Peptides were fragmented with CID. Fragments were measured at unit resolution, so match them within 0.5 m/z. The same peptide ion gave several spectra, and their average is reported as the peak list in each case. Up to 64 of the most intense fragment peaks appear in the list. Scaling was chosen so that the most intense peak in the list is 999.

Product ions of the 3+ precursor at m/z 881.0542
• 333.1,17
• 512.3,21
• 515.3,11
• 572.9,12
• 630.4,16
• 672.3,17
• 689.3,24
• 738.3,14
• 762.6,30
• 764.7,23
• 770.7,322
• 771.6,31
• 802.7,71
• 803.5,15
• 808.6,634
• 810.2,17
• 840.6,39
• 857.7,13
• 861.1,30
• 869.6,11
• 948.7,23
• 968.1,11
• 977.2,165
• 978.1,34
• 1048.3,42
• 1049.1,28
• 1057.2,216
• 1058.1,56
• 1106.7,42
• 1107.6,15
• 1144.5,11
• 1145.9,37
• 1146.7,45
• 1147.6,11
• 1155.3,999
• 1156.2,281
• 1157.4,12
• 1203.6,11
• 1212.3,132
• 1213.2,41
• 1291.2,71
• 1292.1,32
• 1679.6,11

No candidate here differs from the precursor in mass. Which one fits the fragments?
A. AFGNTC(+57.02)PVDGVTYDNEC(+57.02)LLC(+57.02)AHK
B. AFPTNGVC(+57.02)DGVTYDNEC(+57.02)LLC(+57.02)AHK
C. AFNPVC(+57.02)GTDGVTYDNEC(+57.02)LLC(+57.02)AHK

The answer is C. Matches (b and y ions) = 8 for A, 9 for B and 15 for C.

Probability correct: 99%
Annotation: y20^2+ = 1155.3 | y21^3+ = 808.6 | y20^3+ = 770.7 | y18^2+ = 1057.2 | y17^2+ = 977.2 | y21^2+ = 1212.3 | y19^2+ = 1106.7 | y14^2+ = 840.6 | y20-H2O^2+ = 1145.9 | y12^2+ = 762.6 | b6 = 689.3 | y16^2+ = 948.7 | b5-NH3 = 512.3